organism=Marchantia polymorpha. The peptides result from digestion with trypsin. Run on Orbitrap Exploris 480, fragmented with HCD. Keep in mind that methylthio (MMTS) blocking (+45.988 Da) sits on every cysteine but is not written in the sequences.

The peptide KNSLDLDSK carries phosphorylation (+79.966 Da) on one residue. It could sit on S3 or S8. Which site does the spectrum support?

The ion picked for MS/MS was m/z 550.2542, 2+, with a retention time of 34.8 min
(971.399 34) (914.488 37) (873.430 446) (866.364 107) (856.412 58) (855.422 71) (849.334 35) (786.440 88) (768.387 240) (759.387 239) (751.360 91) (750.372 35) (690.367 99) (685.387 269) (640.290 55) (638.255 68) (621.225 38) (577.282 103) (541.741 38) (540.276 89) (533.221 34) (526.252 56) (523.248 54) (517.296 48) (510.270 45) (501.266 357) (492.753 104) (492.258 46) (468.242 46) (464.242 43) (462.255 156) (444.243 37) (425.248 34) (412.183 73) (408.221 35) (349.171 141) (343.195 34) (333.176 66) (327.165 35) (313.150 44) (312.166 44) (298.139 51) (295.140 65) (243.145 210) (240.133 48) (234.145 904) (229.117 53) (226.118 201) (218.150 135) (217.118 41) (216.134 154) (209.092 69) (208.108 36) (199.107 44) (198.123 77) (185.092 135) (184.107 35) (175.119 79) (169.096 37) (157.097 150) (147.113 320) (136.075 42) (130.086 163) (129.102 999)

The peptide is KNS(ph)LDLDSK; the site is S3. Ion(s) y2 at 234.145, y3 at 349.171 and y4 at 462.255: match for S3, no match for S8.

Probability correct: 0.99
Peak annotations: 129.102 y1-H2O, 130.086 y1-NH3, 147.113 y1, 216.134 y2-H2O, 217.118 y2-NH3, 226.118 b2-NH3, 229.117 int LD, 234.145 y2, 243.145 b2, 312.166 b3-H3PO4, 349.171 y3, 425.248 b4-H3PO4, 444.243 y4-H2O, 462.255 y4, 501.266 parent-H3PO4^2+, 540.276 b5-H3PO4, 541.741 parent-NH3^2+, 577.282 y5, 621.225 b5-NH3, 638.255 b5, 690.367 y6, 759.387 y7-H3PO4, 768.387 b7-H3PO4, 849.334 b7-NH3, 855.422 b8-H3PO4, 866.364 b7, 873.430 y8-H3PO4, 971.399 y8